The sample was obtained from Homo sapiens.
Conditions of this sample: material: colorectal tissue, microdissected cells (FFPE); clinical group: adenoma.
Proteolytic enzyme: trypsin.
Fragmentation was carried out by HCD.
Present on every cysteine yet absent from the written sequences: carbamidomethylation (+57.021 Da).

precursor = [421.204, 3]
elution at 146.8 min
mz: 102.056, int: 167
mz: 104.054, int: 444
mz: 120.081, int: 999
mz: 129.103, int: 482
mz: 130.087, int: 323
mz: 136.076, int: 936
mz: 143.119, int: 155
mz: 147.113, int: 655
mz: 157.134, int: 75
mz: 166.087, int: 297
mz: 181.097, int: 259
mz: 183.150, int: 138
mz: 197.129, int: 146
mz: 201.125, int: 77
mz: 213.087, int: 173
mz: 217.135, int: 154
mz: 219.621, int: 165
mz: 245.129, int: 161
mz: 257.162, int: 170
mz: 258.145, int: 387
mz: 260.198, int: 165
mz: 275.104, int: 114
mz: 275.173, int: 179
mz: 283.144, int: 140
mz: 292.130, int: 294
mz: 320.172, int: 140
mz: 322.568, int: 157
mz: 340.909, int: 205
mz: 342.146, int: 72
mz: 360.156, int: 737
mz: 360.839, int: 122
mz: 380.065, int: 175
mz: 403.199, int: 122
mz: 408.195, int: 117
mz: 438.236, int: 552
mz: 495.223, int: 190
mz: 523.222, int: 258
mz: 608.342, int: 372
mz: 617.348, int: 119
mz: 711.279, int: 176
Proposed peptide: DPFYMGLYQK, 99%
PTMs: none
Formula: C60H84N12O16S
Calculated mass: 1260.5849 Da
Share of listed intensity explained: 74%
Protein: NAD-dependent malic enzyme, mitochondrial (ME2, P23368)
Taxon: Homo sapiens
Precursor neutral mass: 1260.590 Da
Order taken from the database: D1-P2
Fragment annotation:
* 120.081 = imm(F)
* 136.076 = imm(Y)
* 360.156 = b3
* 147.113 = y1
* 438.236 = y3
* 129.103 = y1-H2O
* 104.054 = imm(M)
* 258.145 = y2-NH3
* 608.342 = y5
* 130.087 = y1-NH3
* 292.130 = internal-YQ
* 523.222 = b4
* 495.223 = a4
* 275.173 = y2
* 711.279 = b6
* 213.087 = b2
* 257.162 = y2-H2O
* 219.621 = y3++
* 245.129 = internal-PF
* 217.135 = internal-PF-CO
* 408.195 = internal-PFY
* 342.146 = b3-H2O